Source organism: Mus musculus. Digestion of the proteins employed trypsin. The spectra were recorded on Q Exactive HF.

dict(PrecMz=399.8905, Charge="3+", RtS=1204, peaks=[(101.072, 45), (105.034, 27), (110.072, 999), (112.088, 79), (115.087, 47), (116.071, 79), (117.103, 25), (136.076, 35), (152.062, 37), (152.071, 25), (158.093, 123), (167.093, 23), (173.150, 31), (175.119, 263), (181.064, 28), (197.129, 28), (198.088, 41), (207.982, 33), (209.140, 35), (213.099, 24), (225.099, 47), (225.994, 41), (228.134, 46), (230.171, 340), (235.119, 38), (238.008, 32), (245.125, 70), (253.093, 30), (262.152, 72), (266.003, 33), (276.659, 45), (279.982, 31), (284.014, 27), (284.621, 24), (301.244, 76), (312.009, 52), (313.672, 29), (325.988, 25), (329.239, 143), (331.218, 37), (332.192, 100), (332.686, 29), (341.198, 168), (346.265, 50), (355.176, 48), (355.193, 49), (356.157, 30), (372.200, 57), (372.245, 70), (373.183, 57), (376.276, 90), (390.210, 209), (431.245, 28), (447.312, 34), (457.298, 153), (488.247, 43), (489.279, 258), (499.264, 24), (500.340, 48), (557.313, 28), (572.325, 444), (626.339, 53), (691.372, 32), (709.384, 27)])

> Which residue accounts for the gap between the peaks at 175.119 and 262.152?
That is a gap of 87.033, so it matches serine (S) (residue mass 87.032).

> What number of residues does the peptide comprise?
It has 8 residues.

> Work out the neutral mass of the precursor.
1196.650 Da, the result of (m/z minus 1.00728) times 3.

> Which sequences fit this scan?
[+229.1629]-VQDHVQSR, near certain

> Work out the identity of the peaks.
101.07 is immonium Q, 110.07 is immonium H, 112.09 is immonium R-NH3, 158.09 is y1-NH3, 175.12 is y1, 225.10 is int DH-CO, 228.13 is int VQ, 230.17 is cleaved tag, 245.13 is y2-NH3, 253.09 is int DH, 262.15 is y2, 301.24 is a1, 313.67 is y5++, 329.24 is b1, 355.19 is b4++, 372.20 is y3-H2O, 373.18 is y3-NH3, 390.21 is y3, 457.30 is b2, 489.28 is y4, 572.33 is b3, 626.34 is y5, 691.37 is b4-H2O, 709.38 is b4

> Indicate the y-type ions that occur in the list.
y1, y2, y3, y4 and y5.

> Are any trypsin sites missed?
The peptide contains none.

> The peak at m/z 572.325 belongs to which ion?
m/z 572.325 represents b3, namely the first 3 residues (VQD), charge 1+.